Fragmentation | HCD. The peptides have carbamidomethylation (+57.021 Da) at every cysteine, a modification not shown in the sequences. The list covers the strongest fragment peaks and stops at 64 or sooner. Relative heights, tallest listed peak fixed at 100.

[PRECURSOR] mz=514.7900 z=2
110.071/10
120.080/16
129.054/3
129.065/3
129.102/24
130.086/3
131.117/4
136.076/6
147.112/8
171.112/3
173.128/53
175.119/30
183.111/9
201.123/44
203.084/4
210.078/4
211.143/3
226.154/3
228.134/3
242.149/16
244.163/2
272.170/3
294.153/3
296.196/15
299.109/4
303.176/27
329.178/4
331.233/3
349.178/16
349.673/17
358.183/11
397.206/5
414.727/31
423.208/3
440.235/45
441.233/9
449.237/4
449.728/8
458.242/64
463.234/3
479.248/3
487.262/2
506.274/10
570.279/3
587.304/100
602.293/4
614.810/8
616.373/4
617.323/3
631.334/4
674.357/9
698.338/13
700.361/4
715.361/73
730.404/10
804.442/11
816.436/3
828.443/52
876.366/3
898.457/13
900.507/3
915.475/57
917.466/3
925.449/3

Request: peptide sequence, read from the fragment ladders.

The precursor sits at m/z 514.7900 with charge 2+, so the neutral mass is 1027.565 Da.

y fragments, read from the C-terminus, starting with one water and one proton (19.018):
y1 175.119: +156.101 = R
y2 303.176: +128.057 = Q
y3 440.235: +137.059 = H
y4 587.304: +147.069 = F
y5 715.361: +128.057 = Q
y6 828.443: +113.082 = L/I
y7 915.475: +87.032 = S
Beyond the last y ion, up to the whole peptide (MH+): 113.10 = L/I

The peptide comes out as ISLQFHQR, calculated mass 1027.556 Da. Note that the steps do not separate L from I.

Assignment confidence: 0.90
Fragment annotation:
587.304 → y4
715.361 → y5
458.242 → y7++
915.475 → y7
173.128 → a2
828.443 → y6
440.235 → y3
201.123 → b2
414.727 → y6++
175.119 → y1
303.176 → y2
349.673 → y5-NH3++
242.149 → internal-LQ
120.080 → imm. F
296.196 → b3-H2O
898.457 → y7-NH3
698.338 → y5-NH3
358.183 → y5++
506.274 → prec-NH3++
110.071 → imm. H
183.111 → b2-H2O
449.728 → y7-NH3++
449.237 → y7-H2O++
423.208 → y3-NH3
570.279 → y4-NH3
294.153 → y4++